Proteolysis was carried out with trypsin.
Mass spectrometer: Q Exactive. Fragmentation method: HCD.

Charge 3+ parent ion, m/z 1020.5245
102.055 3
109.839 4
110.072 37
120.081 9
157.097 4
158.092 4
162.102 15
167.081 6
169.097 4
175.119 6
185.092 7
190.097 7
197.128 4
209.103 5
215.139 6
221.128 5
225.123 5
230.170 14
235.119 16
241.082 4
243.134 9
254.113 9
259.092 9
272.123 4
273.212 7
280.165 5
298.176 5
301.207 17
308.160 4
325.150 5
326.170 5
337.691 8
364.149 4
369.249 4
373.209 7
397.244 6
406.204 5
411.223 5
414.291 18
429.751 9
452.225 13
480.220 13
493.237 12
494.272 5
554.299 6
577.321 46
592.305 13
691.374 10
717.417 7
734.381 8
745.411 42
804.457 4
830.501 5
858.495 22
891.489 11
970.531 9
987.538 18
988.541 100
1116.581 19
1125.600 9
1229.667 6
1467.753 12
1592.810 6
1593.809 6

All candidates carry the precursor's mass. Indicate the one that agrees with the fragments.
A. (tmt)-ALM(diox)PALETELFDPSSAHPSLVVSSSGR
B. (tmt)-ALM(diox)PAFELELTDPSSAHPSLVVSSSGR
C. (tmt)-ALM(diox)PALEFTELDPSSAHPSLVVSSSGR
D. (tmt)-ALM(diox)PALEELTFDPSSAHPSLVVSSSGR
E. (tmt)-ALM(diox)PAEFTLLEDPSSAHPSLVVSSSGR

D

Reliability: 90%
Peaks accounted for: 988.541 (y_10); 577.321 (b_3); 745.411 (b_5); 110.072 (imm H); 858.495 (b_6); 1116.581 (b_8); 987.538 (b_7); 414.291 (b_2); 301.207 (b_1); 235.119 (int HP); 230.170 (tag ion); 592.305 (y_6); 480.220 (int PSSAH); 493.237 (y_5); 1467.753 (y_15); 891.489 (y_9); 691.374 (y_7); 120.081 (imm F); 259.092 (int EE); 254.113 (int PSS-H2O); 1125.600 (y_11); 970.531 (y_10-H2O); 243.134 (int LE); 734.381 (y_15++); 373.209 (int VVSS); 185.092 (int PS); 717.417 (a_5); 273.212 (a_1); 1593.809 (b_12 isotope); 554.299 (y_11-H2O++); 215.139 (int LT); 397.244 (int PSLV); 1592.810 (b_12); 175.119 (y_1); 1229.667 (b_9); 167.081 (int PS-H2O); 298.176 (int PSL); 830.501 (a_6); 280.165 (int PSL-H2O); 225.123 (int LE-H2O); 411.223 (int PALE); 406.204 (y_4); 209.103 (int AH); 804.457 (y_8); 158.092 (y_1-NH3); 169.097 (int PA); 241.082 (int EE-H2O); 157.097 (int PS-CO); 197.128 (int LT-H2O); 364.149 (int TFD); 272.123 (int PSS); 102.055 (imm E)